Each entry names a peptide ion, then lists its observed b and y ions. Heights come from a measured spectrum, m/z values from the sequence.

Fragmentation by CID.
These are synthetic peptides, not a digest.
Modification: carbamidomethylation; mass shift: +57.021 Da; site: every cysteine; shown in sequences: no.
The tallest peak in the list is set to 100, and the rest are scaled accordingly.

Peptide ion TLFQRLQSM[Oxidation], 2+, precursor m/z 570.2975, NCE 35
166.053, 4 <y1>
215.139, 16 <b2>
253.085, 40 <y2>
362.207, 7 <b3>
381.144, 10 <y3>
463.232, 100 <y7++>
487.775, 2 <b8++>
490.266, 5 <b4>
494.228, 12 <y4>
519.774, 4 <y8++>
646.367, 14 <b5>
650.329, 19 <y5>
759.451, 25 <b6>
778.388, 23 <y6>
887.510, 68 <b7>
925.456, 47 <y7>
974.542, 17 <b8>

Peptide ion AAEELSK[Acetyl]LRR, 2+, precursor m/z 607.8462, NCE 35
175.119, 10 <y1>
272.124, 7 <b3>
331.220, 4 <y2>
351.224, 5 <y5++>
401.167, 15 <b4>
407.767, 79 <y6++>
442.740, 4 <b8++>
444.304, 5 <y3>
472.288, 100 <y7++>
514.251, 9 <b5>
536.809, 16 <y8++>
572.328, 10 <y9++>
601.283, 2 <b6>
614.410, 1 <y4>
701.442, 13 <y5>
771.388, 4 <b7>
814.526, 4 <y6>
884.472, 4 <b8>
943.568, 2 <y7>
1040.573, 68 <b9>

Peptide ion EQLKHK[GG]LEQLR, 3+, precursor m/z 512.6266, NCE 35
175.119, 4 <y1>
258.108, 4 <b2>
288.203, 3 <y2>
371.193, 2 <b3>
416.262, 18 <y3>
439.746, 9 <b6++>
450.767, 46 <y6++>
496.288, 11 <b7++>
499.287, 4 <b4>
519.296, 37 <y7++>
545.304, 40 <y4>
560.809, 3 <b8++>
583.344, 53 <y8++>
624.838, 2 <b9++>
636.346, 4 <b5>
639.886, 100 <y9++>
658.388, 51 <y5>
681.380, 4 <b10++>
703.915, 3 <y10++>
900.526, 6 <y6>

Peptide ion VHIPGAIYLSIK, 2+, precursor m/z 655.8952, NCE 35
237.135, 23 <b2>
350.219, 46 <b3>
482.784, 1 <b9++>
537.832, 3 <y10++>
606.361, 4 <y11++>
623.376, 2 <y5>
864.519, 1 <y8>
961.572, 100 <y9>
964.561, 1 <b9>
1074.656, 23 <y10>

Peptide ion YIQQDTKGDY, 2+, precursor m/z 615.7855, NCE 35
182.081, 5 <y1>
277.155, 24 <b2>
297.108, 10 <y2>
354.130, 10 <y3>
405.213, 29 <b3>
413.682, 5 <y7++>
477.712, 90 <y8++>
482.225, 19 <y4>
525.249, 100 <b9++>
533.272, 14 <b4>
534.254, 14 <y9++>
583.272, 43 <y5>
648.299, 14 <b5>
698.299, 43 <y6>
749.346, 10 <b6>
826.358, 52 <y7>
877.441, 24 <b7>
934.463, 10 <b8>
954.416, 81 <y8>
1049.490, 48 <b9>